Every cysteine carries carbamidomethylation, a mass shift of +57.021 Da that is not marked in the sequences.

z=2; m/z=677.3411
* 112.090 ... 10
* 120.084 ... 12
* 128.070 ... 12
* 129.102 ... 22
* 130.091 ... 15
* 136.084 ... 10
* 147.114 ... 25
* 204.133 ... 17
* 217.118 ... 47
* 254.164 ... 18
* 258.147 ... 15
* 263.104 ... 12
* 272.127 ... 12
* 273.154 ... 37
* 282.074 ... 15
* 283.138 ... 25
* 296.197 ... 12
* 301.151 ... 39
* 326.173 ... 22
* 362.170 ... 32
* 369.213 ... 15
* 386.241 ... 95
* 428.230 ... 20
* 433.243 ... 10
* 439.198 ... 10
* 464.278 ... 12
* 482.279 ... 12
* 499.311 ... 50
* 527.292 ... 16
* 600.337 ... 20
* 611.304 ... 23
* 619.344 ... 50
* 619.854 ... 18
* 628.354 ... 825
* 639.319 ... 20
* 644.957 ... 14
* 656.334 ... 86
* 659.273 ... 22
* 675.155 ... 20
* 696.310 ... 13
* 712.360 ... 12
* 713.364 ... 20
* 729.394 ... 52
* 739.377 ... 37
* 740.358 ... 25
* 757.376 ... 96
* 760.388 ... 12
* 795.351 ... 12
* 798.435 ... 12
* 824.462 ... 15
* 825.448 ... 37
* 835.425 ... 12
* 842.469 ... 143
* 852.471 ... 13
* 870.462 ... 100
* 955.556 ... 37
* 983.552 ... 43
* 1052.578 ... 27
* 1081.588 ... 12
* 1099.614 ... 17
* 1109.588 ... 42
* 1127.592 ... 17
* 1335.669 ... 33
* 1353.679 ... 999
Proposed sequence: RPSSVETLLS[+79.9663]GK [99%]
PTMs: phosphorylation on S10 | Molecular formula: C54H97N16O22P | Monoisotopic mass: 1352.6701 Da | Matched intensity: 77% | Bonds covered: 9 of 11 | Order not shown by the fragments: R1-P2
Assigned peaks: 1353.679 = precursor | 628.354 = precursor-H3PO4^2 | 842.469 = a8 | 870.462 = b8 | 757.376 = b7 | 386.241 = y4-H3PO4 | 656.334 = b6 | 983.552 = b9 | 1109.588 = b11-H3PO4 | 273.154 = y3-H3PO4 | 739.377 = b7-H2O | 955.556 = a9 | 1052.578 = b10-H3PO4 | 147.114 = y1 | 740.358 = b7-NH3 | 129.102 = y1-H2O | 428.230 = b4 | 639.319 = b6-NH3 | 254.164 = b2 | 204.133 = y2 | 1099.614 = y11-H3PO4 | 527.292 = b5 | 852.471 = b8-H2O

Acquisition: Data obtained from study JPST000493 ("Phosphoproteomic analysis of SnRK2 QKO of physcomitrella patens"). Sample conditions: organism: Physcomitrella patens. The proteins underwent trypsin digestion. Mass spectrometer: TripleTOF 5600.